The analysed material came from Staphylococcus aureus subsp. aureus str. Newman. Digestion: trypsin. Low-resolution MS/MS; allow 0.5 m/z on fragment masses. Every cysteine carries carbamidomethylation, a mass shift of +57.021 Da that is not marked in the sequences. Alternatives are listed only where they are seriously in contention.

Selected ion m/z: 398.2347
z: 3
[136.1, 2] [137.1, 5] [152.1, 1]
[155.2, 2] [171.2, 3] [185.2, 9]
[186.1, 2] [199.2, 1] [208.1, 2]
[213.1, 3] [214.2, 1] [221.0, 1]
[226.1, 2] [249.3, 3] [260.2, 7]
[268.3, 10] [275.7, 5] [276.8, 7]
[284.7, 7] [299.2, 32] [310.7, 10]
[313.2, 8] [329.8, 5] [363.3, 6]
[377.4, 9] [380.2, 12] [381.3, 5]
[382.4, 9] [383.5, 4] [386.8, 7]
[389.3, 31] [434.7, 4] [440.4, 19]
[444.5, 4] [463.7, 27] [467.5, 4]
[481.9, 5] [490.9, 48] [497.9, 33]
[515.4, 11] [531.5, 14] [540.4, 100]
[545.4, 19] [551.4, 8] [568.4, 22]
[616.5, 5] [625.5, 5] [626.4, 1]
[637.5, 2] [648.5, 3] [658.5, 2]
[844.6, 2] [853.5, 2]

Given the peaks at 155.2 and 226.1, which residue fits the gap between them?
The spacing of 70.9 matches alanine (A), whose residue mass is 71.0.

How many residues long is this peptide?
It contains 10 residues.

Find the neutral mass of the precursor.
The value is 1191.682 Da, the product of (m/z − 1.00728) and 3.

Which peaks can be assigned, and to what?
155.2 is y1; 226.1 is y2; 440.4 is y4; 568.4 is y5; 284.7 is y5(2+); 540.4 is y9(2+); 625.5 is b5; 313.2 is b5(2+); 377.4 is b6(2+); 434.7 is b7(2+); 137.1 is y1-H2O; 551.4 is y5-NH3; 531.5 is y9-H2O(2+); 463.7 is y8-NH3(2+) or y8-H2O(2+); 626.4 is b5+i

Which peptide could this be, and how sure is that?
IK(+8.01)EFVQDVAK(+8.01) (confidence 0.99)

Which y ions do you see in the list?
y1, y2, y4, y5 and y9.